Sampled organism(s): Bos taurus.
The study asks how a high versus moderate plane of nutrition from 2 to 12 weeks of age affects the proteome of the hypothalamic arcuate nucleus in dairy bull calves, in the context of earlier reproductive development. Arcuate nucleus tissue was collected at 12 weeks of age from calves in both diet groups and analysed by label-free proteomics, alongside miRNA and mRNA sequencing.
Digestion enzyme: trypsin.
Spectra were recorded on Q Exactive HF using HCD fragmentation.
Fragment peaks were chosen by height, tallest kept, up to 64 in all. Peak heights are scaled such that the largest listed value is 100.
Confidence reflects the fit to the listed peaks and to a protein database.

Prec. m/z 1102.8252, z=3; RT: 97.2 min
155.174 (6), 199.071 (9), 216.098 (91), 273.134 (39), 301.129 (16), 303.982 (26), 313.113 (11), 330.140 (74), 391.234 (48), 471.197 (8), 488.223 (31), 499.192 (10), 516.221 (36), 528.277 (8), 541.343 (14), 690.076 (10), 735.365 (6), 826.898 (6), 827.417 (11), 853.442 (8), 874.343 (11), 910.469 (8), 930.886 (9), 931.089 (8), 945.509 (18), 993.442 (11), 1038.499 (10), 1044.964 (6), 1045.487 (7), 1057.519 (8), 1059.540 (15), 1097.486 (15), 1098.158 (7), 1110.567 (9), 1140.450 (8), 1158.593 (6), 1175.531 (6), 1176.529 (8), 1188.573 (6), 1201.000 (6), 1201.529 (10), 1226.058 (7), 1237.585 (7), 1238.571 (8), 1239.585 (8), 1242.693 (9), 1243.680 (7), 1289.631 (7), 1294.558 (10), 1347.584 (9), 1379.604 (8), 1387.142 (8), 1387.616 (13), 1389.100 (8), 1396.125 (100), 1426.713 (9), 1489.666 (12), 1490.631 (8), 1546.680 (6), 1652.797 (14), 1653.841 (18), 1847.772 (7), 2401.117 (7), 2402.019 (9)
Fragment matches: b_2-17 (199.071); b_2 (216.098); internal NW-28 (273.134); internal NW (301.129); b_3-17 (313.113); b_3 (330.140); y_3 (391.234); a_4 (488.223); b_4-17 (499.192); b_4 (516.221); y_6 (735.365); y_14(2+) (826.898); y_8 (945.509); y_17(2+) (1044.964); y_9 (1059.540); y_10 (1158.593); y_19(2+) (1175.531); y_20(2+) (1226.058); y_11 (1289.631); y_22(2+) (1347.584); y_23-18(2+) (1387.142); y_23-17(2+) (1387.616); y_23(2+) (1396.125); y_12 (1426.713); y_14 (1652.797)
Best candidate: SQNWPENTNFC[+57.0215]FEPEHMVNPIQTDPFK
P(correct): 99%
Molecular formula: C147H208N38O46S2; Monoisotopic mass: 3305.4546 Da; Explained intensity: 62%; From protein: Microtubule-associated protein 4 (MAP4, P36225); Residues: 116-142; Species: Bos taurus; Observed mass: 3305.454 Da; Peptide ends: one end was not made by the enzyme